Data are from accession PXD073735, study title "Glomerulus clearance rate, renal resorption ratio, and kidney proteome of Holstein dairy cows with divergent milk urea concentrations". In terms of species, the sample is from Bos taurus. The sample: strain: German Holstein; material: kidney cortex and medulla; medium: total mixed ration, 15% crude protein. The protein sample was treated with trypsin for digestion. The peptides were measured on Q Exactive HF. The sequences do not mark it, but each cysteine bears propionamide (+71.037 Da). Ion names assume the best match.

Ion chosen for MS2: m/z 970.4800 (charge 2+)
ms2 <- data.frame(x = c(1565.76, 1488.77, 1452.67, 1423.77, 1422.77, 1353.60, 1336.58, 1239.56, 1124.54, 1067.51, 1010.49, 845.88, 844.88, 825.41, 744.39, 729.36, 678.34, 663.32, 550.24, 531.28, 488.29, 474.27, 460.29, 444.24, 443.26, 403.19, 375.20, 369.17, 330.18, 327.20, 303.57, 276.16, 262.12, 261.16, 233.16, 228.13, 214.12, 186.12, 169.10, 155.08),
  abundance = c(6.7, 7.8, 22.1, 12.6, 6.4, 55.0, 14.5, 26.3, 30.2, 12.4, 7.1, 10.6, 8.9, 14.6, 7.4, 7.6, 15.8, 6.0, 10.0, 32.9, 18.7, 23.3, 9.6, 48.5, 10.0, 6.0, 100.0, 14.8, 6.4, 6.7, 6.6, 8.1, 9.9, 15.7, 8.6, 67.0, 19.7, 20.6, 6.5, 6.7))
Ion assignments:
169.10	internal PA
186.12	internal VN-CO
214.12	internal VN
228.13	b2
233.16	internal FL-CO
261.16	internal FL
262.12	internal NF
276.16	y2
327.20	internal LVN
375.20	b3
444.24	y4
460.29	a4
474.27	internal NFLV
488.29	b4
531.28	y5
678.34	y6
825.41	y7
1010.49	y9
1067.51	y10
1124.54	y11
1239.56	y12
1336.58	y13-NH3
1353.60	y13
1452.67	y14
1565.76	y15
Peptide candidates:
1. INFLVNN[Deamidated]GGGQFFSPAEK (confidence 99%)
Modifications: deamidation on N7; Error: -1.1 ppm; Share of listed intensity explained: 82%; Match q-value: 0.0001; From protein: Peroxisomal trans-2-enoyl-CoA reductase (PECR, A0AAA9TJG9); Position in protein: 103-120